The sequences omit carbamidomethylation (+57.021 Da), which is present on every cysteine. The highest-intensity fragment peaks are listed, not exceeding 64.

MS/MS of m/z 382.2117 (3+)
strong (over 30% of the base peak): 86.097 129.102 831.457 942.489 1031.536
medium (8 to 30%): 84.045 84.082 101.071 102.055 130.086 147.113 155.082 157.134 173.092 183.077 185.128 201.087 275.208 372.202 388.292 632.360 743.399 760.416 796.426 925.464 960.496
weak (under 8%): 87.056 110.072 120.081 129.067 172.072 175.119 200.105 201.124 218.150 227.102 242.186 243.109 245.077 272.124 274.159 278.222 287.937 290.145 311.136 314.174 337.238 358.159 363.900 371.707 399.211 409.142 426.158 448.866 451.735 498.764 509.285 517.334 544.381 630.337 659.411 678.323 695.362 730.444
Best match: LAEAQDELKK, probability 99%
Modifications: none
Formula: C49H85N13O18
Error: -0.2 ppm
Matched intensity: 80%
Bonds covered: 9 of 9
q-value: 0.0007
Observed mass: 1143.613 Da
Residues whose order the peaks leave open: none
What each peak is: 147.113 is y1 | 275.208 is y2 | 388.292 is y3 | 517.334 is y4 | 632.360 is y5 | 760.416 is y6 | 831.457 is y7 | 960.496 is y8 | 1031.536 is y9 | 185.128 is b2 | 314.174 is b3 | 129.102 is y1-H2O | 130.086 is y1-NH3 | 743.399 is y6-NH3 | 371.707 is y6-H2O++ | 372.202 is y6-NH3++ | 942.489 is y8-H2O | 157.134 is a2 | 173.092 is internal AE-CO | 183.077 is internal AE-H2O | 200.105 is internal AQ | 201.087 is internal AE | 242.186 is internal LK | 245.077 is internal DE | 272.124 is internal AEA | 358.159 is internal DEL | 84.045 is imm(E-H2O) | 84.082 is imm(K-NH3) | 86.097 is imm(L/I) | 101.071 is imm(Q) | 102.055 is imm(E)

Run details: Species: Salmonella enterica subsp. enterica serovar Typhimurium str. 14028S. The sample: strain: 14028s (NCTC 12023); genotype: wild type; material: whole cell lysate; treatment: growth temperature 20 °C; medium: LB medium. Digestion was done with trypsin. Instrument used: Q Exactive.